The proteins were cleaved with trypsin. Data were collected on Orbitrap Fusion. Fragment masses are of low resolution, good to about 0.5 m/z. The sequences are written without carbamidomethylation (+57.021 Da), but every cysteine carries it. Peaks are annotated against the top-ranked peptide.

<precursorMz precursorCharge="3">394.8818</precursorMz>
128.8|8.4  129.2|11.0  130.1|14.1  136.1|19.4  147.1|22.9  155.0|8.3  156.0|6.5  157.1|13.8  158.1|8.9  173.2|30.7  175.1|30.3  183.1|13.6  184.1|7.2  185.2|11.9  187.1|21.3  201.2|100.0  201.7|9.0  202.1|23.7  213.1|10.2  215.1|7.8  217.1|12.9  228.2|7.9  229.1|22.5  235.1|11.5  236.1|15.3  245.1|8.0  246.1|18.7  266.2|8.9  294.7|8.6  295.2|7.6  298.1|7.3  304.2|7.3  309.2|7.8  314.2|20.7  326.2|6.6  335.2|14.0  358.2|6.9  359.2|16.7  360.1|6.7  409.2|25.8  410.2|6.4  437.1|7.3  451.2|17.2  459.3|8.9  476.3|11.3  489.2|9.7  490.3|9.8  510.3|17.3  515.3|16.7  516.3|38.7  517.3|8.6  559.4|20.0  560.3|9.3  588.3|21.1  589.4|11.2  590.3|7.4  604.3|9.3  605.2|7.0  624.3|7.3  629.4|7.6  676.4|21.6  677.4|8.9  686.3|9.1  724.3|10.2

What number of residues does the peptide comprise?
Residues: 10.

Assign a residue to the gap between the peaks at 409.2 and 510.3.
The gap amounts to 101.1; the matching residue is threonine (T) at residue mass 101.0.

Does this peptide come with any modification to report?
No modification to report.

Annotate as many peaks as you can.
[(157.1, "y1-H2O or y2^2"), (175.1, "y1"), (217.1, "a2"), (245.1, "b2"), (295.2, "y2-NH3"), (409.2, "y3"), (410.2, "y3+i"), (459.3, "b4"), (510.3, "y4"), (724.3, "y6")]

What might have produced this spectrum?
* MLDVTITPHR	99%

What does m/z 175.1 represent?
The ion y1 gives the peak at m/z 175.1; it corresponds to the last residue (R), charge 1+.

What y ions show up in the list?
y1, y3, y4 and y6.

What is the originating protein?
von Willebrand factor, type A (Tery_3334, Q10Z87), residues 1 to 10.